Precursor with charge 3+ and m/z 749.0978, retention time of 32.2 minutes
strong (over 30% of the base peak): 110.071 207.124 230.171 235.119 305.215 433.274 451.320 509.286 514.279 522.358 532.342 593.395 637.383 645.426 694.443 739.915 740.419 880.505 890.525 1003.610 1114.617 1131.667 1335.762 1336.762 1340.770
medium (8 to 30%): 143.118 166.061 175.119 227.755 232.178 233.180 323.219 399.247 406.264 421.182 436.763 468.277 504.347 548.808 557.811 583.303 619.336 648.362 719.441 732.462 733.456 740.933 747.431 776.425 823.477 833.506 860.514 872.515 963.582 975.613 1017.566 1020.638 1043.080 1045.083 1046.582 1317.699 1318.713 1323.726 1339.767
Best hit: [+304.2071]-QVISTGIQPHGETAAK[+304.2071] (secure, 99%)
Modified residues: a TMTpro tag on the N-terminus and a TMTpro tag on K16; Elemental formula: C86[13C]14H167N23[15N]4O30; Theoretical neutral mass: 2244.2723 Da; Mass error: -0.3 ppm; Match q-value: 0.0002; From protein: Zinc finger protein with KRAB and SCAN domains 8 (ZKSCAN8, Q15776); Protein's organism: Homo sapiens; Measured neutral mass: 2244.272 Da; Residues whose order the peaks leave open: none
Assigned peaks: 110.071 Imm-H; 207.124 internal PH-CO; 235.119 internal PH; 305.215 intact tag; 421.182 internal PHGE; 433.274 b1+; 451.320 y1+; 504.347 a2+; 509.286 y7++; 522.358 y2+; 532.342 b2+; 548.808 y8-H2O++; 557.811 y8++; 593.395 y3+; 645.426 b3+; 694.443 y4+; 732.462 b4+; 776.425 b12++; 823.477 y5+; 833.506 b5+; 872.515 b6-H2O+; 880.505 y6+; 890.525 b6+; 975.613 a7+; 1003.610 b7+; 1017.566 y7+; 1114.617 y8+; 1131.667 b8+

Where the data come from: Taxon: Homo sapiens. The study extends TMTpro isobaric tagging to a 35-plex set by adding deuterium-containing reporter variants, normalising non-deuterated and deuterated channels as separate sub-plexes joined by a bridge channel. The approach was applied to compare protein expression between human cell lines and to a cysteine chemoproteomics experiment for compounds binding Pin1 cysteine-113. Experimental condition: material: cells. Cleavage enzyme: trypsin. The method of fragmentation was HCD.